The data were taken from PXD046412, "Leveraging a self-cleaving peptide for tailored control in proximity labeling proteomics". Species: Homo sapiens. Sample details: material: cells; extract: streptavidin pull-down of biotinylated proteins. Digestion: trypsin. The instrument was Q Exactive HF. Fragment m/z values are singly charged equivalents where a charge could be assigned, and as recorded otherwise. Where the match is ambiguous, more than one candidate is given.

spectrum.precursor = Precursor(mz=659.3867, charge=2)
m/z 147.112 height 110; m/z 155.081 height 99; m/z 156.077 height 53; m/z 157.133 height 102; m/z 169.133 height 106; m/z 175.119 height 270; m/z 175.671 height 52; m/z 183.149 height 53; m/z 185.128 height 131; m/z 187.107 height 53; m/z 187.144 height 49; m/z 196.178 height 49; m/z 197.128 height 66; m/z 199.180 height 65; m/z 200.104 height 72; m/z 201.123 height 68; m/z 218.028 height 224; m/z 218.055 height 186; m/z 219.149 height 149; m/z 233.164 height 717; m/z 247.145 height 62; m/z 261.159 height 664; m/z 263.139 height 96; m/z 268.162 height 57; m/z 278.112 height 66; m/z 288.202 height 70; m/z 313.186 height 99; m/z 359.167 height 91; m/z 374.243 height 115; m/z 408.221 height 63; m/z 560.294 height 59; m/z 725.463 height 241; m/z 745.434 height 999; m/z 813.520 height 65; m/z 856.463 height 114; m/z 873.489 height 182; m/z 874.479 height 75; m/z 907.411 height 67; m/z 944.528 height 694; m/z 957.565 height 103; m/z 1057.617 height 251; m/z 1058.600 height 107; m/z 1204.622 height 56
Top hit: IFIAQPAW(+3.99)VLR [85%]
Modifications: oxidation to kynurenine on W8; Mass error: -1.2 ppm; Explained intensity: 63%; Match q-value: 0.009; From protein: DnaJ homolog subfamily C member 13 (DNAJC13, O75165); Organism: Homo sapiens
Labelled peaks:
- 157.133: int(IA-28)
- 175.119: y1
- 185.128: int(IA)
- 200.104: int(AQ)
- 233.164: a2
- 261.159: b2
- 288.202: y2
- 313.186: int(IAQ)
- 374.243: b3
- 745.434: y6
- 856.463: y7-17
- 873.489: y7
- 944.528: y8
- 1057.617: y9